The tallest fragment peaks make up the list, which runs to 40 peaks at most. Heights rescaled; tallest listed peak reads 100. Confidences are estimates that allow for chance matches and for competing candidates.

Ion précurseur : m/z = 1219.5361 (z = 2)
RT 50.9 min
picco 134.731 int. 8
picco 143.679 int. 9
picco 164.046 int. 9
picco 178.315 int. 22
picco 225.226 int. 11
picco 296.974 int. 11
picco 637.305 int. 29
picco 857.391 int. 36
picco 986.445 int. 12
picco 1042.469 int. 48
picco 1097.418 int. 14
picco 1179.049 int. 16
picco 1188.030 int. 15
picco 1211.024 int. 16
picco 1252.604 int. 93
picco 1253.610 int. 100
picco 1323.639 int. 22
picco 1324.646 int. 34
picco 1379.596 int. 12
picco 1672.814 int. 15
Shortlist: {"EGSSFSTASNM[Oxidation]APLGGAGYGGGYGAR": "weak, 60%", "something unlisted": "weak, 40%"}
Peak labels:
y7: 637.305
y9: 857.391
y12: 1042.469
b11-H2O: 1097.418
precursor-NH3++: 1211.024
y14: 1252.604
y14 isotope: 1253.610
y15: 1323.639
y15 isotope: 1324.646

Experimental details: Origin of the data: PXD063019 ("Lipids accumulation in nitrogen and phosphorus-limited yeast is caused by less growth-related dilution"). Species listed for the study: Yarrowia lipolytica and Rhodotorula toruloides. The sample: strain: IFO0880; material: cells; method: label-free data-dependent acquisition, Orbitrap Fusion Lumos. The digesting enzyme was trypsin. Spectra were acquired by HCD fragmentation.